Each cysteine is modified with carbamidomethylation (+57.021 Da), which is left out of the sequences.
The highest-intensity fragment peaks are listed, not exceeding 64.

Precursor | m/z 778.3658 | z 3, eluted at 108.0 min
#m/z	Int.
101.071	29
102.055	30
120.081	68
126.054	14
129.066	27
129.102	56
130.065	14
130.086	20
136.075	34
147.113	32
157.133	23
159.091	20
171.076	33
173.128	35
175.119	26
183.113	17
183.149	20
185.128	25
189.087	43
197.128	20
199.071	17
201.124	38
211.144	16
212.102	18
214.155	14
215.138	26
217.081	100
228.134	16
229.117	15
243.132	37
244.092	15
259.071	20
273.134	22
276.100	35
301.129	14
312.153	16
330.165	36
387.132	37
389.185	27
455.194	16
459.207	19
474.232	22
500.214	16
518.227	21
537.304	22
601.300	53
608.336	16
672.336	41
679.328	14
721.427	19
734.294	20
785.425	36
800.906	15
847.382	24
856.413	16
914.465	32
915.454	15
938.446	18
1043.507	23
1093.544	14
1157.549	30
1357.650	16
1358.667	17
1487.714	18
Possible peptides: {"TDLEM[+15.9949]QIESLNEELAYM[+31.9898]KK": "85%"}
Mods: oxidation on M5 and dioxidation on M17
Formula: C98H161N23O38S2
Theoretical neutral mass: 2332.0814 Da
Precursor mass error: -2.5 ppm
Precursor neutral mass: 2332.076 Da
Stretches of unproven order: T1-D2, M5-Q6, S9-L10, Y16-K18
Fragment annotation:
101.071  imm. Q
102.055  imm. E
129.102  y(1)-H2O
130.086  y(1)-NH3
136.075  imm. Y
147.113  y(1)
189.087  a(2)
199.071  b(2)-H2O
217.081  b(2)
312.153  b(3)-H2O
330.165  b(3)
389.185  internal M[+15.9949]QI
455.194  internal YM[+31.9898]K
459.207  b(4)
518.227  internal LEM[+15.9949]Q
601.300  y(4)
672.336  y(5)
679.328  y(11)^2
734.294  b(6)
785.425  y(6)
847.382  b(7)
914.465  y(7)
1043.507  y(8)
1157.549  y(9)
1357.650  y(11)

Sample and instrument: Species listed for the study: Mycobacterium tuberculosis and Homo sapiens. Sample details: extract: FASP tryptic digest. Digestion protease: trypsin. Measured on Q Exactive (HCD).